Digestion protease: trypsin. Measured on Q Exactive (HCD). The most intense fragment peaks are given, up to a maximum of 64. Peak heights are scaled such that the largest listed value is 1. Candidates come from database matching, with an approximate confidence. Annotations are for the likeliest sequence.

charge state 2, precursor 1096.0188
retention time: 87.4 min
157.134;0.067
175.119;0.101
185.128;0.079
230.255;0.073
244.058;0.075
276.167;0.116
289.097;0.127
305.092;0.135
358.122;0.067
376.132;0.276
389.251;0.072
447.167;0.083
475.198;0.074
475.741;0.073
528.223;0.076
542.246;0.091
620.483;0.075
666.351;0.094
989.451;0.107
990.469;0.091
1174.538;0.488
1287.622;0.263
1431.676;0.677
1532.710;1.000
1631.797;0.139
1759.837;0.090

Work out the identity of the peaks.
a2	157.134
y1	175.119
b2	185.128
y2	276.167
internal-QC(+57.02)	289.097
internal-SC(+57.02)G	305.092
internal-SC(+57.02)GA	376.132
y3	389.251
b6-H2O	542.246
y5	666.351
y7	989.451
y9	1174.538
y10	1287.622
y12	1431.676
y13	1532.710
y14	1631.797
y16	1759.837

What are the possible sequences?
{"AISC(+57.02)GAVTGSLGQC(+57.02)YNYLTR": "almost certain, 99%"}

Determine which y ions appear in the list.
y1, y2, y3, y5, y7, y9, y10, y12, y13, y14 and y16.

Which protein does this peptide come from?
Non-specific lipid-transfer protein 5 (LTP5, Q9XFS7), residues 26 to 45.